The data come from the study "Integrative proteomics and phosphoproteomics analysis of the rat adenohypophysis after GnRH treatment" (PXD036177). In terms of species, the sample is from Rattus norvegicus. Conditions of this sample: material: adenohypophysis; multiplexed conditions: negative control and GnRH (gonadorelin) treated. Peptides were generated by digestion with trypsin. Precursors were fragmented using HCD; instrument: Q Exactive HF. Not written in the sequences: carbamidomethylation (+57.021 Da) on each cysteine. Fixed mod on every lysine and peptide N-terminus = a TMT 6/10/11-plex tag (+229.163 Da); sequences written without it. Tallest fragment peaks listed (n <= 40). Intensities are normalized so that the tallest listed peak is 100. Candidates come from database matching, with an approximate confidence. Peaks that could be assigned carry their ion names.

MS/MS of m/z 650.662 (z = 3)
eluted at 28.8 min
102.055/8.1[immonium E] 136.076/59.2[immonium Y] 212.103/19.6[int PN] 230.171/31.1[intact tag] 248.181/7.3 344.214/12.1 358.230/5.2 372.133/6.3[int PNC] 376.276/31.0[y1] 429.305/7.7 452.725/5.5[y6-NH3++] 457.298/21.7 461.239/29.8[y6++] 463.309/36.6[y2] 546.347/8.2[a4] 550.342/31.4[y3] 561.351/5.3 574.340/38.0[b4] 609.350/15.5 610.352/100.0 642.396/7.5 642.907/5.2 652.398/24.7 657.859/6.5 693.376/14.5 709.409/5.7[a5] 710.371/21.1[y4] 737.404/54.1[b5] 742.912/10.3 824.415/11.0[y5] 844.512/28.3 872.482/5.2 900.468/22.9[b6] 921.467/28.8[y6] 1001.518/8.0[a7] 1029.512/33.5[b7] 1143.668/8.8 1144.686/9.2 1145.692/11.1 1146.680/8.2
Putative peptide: SSGIYYEPNCSSK (prob. 0.99)
Elemental formula: C79[13C]8H134N18[15N]2O28S
Theoretical neutral mass: 1948.9606 Da
Explained intensity: 61%
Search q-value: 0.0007
From protein: Procathepsin L (Ctsl, P07154)
Location: 260-272
Protein's organism: Rattus norvegicus
Precursor neutral mass: 1948.964 Da
Cleavage: one end was not made by the enzyme